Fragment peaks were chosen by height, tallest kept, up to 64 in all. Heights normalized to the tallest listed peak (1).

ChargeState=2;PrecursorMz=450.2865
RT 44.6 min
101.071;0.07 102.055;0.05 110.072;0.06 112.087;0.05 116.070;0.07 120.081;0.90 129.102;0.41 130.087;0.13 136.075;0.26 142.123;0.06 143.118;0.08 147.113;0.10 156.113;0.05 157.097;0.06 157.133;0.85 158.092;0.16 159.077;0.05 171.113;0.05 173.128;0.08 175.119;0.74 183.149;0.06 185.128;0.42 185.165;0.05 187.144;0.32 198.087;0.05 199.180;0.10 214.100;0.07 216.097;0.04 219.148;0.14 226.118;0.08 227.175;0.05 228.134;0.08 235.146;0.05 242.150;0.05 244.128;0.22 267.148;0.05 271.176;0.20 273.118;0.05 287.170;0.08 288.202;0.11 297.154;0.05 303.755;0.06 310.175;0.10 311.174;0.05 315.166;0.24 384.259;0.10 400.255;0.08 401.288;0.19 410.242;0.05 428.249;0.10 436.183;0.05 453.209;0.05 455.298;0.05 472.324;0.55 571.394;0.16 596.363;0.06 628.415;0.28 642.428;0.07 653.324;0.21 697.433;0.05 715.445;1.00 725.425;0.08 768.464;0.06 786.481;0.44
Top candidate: LASGVALLR
Confidence: 0.99
Mods: none | Molecular formula: C40H74N12O11 | Cleavages seen: 8 of 8 | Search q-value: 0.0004 | From protein: Heat shock protein 60A (Hsp60A, O02649) | Protein positions: 393-401 | Order not shown by the fragments: none
Ion assignments: 175.119: y1, 288.202: y2, 401.288: y3, 472.324: y4, 571.394: y5, 628.415: y6, 715.445: y7, 786.481: y8, 185.128: b2, 428.249: b5, 158.092: y1-NH3, 271.176: y2-NH3, 384.259: y3-NH3, 455.298: y4-NH3, 697.433: y7-H2O, 768.464: y8-H2O, 311.174: b4-H2O, 410.242: b5-H2O, 157.133: a2, 400.255: a5, 129.102: GV-CO internal, 143.118: VA-CO internal, 157.097: GV internal, 159.077: AS internal, 171.113: VA internal, 198.087: ASG-H2O internal, 199.180: LL-CO internal, 216.097: ASG internal, 226.118: SGV-H2O internal, 227.175: LL internal, 228.134: GVA internal, 244.128: SGV internal, 315.166: ASGV internal, 112.087: R-NH3 immonium

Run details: Species: Drosophila melanogaster. Sample conditions: extract: affinity pull-down. The digestion used trypsin. Acquisition details: instrument Q Exactive, fragmentation HCD.